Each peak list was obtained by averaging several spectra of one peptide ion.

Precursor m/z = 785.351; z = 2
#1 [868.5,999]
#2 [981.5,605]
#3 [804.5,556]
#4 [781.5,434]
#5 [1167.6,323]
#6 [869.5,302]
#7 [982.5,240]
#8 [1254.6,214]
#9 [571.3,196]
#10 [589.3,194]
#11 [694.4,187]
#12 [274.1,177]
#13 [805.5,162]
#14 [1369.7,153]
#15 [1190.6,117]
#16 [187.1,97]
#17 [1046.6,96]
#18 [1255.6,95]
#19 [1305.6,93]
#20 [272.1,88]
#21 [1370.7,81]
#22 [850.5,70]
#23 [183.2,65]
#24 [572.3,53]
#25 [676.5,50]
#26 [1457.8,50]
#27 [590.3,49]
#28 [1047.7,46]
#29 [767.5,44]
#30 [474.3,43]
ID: LSDSGELSSLM[Oxidation]DGDK
P(correct): 99%
Theoretical neutral mass: 1568.6876 Da
Matched intensity: 72%
Cleavages seen: 7 of 14
Annotation: 868.5 (y8), 981.5 (y9), 781.5 (y7), 1167.6 (y11), 869.5 (y8 isotope), 982.5 (y9 isotope), 1254.6 (y12), 571.3 (b6-H2O), 589.3 (b6), 694.4 (y6), 1369.7 (y13), 1255.6 (y12 isotope), 1370.7 (y13 isotope), 850.5 (y8-H2O), 183.2 (b2-H2O), 590.3 (b6 isotope)

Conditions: Sample from Zea mays. Tandem mass spectra were obtained by HCD. Fragment masses are of low resolution, good to about 0.5 m/z.